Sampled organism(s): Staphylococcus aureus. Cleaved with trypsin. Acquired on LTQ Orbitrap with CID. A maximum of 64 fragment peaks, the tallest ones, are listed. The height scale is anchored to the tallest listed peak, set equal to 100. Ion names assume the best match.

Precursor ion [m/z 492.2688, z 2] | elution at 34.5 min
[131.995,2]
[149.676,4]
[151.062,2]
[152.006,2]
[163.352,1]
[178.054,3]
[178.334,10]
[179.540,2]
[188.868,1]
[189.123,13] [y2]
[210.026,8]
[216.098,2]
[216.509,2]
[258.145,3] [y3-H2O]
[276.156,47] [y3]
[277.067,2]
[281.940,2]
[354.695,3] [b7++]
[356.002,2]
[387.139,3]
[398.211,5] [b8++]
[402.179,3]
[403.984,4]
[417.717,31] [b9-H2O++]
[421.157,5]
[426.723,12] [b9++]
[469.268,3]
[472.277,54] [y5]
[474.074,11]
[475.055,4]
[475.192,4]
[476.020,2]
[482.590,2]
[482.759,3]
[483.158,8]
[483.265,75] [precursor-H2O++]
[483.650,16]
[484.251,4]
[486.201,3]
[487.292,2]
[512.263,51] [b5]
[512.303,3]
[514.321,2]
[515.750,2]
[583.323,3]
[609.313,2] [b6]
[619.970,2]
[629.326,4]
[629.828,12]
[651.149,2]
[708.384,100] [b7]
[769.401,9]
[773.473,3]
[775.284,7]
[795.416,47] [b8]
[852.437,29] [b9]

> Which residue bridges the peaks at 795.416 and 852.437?
Taking the difference yields 57.021, in agreement with glycine (G), residue mass 57.021.

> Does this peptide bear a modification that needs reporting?
No reportable modification.

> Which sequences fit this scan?
HIGGFPVSGL (confidence 0.98)